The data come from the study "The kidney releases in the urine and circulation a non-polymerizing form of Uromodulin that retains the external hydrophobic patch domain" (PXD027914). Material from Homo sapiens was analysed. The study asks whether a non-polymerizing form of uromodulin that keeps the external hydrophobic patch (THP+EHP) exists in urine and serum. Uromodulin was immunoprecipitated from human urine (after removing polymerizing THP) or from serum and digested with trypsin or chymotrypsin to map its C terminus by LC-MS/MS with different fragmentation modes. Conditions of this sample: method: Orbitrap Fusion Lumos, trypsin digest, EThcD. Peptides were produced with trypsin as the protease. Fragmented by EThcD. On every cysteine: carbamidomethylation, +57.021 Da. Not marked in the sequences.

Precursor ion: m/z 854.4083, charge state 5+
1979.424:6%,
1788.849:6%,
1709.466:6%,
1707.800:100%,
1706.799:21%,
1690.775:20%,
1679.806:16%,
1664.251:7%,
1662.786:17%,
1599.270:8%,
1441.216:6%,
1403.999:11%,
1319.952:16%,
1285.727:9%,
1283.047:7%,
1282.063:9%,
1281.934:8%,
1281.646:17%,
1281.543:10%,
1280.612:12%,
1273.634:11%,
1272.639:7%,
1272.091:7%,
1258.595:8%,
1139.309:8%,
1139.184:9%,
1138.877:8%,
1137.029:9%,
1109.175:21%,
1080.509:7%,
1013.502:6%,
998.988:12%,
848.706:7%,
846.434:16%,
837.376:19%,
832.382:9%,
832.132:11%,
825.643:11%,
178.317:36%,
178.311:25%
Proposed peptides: {"FAAPYEGFICESDQTKPLSNQPIVTISADDKDDTANGPR": "60%", "none of these": "40%"}
What each peak is:
z19 2+ 998.99
c20 2+ 1137.03
c29 2+ 1599.27
c9 1013.50